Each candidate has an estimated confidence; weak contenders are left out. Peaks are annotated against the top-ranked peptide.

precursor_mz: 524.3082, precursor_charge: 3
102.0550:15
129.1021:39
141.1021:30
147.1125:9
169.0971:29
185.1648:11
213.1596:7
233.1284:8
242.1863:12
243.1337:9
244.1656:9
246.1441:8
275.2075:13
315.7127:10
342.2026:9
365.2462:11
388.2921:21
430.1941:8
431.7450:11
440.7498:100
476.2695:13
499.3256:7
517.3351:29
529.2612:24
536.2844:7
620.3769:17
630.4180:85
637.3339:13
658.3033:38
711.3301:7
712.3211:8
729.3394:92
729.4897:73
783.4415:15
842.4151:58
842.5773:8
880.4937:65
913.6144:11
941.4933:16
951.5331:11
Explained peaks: [(102.0550, "imm E"), (129.1021, "y1-H2O"), (147.1125, "y1"), (169.0971, "b2-NH3"), (185.1648, "int. IV-CO"), (213.1596, "int. IV"), (242.1863, "int. IK"), (243.1337, "int. LE"), (275.2075, "y2"), (315.7127, "y5++"), (342.2026, "int. VLE"), (365.2462, "y6++"), (388.2921, "y3"), (430.1941, "b4"), (499.3256, "y4-H2O"), (517.3351, "y4"), (529.2612, "b5"), (630.4180, "y5"), (658.3033, "b6"), (711.3301, "b7-H2O"), (712.3211, "b7-NH3"), (729.3394, "b7"), (729.4897, "y6"), (842.5773, "y7"), (913.6144, "y8"), (941.4933, "b9")]
Best hit: KGDEVEAIVLEIKK
Confidence: 0.99
Other possibilities: none
Modifications: none
Chemical formula: C70H123N17O23
Calculated mass: 1569.8978 Da
Mass error: +3.2 ppm
Share of listed intensity explained: 62%
Neutral mass: 1569.903 Da

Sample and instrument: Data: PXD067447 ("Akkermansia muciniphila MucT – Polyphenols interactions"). Derived from Akkermansia muciniphila ATCC BAA-835. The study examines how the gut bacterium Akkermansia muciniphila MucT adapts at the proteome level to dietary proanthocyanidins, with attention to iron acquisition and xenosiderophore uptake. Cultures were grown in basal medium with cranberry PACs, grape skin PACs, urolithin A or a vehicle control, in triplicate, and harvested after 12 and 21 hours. Experimental condition: strain: MucT (ATCC BAA-835); material: cells; medium: basal medium; treatment: vehicle control; time: 12 h. The protease used was trypsin. Fragmentation by HCD; spectra measured on Orbitrap Exploris 480.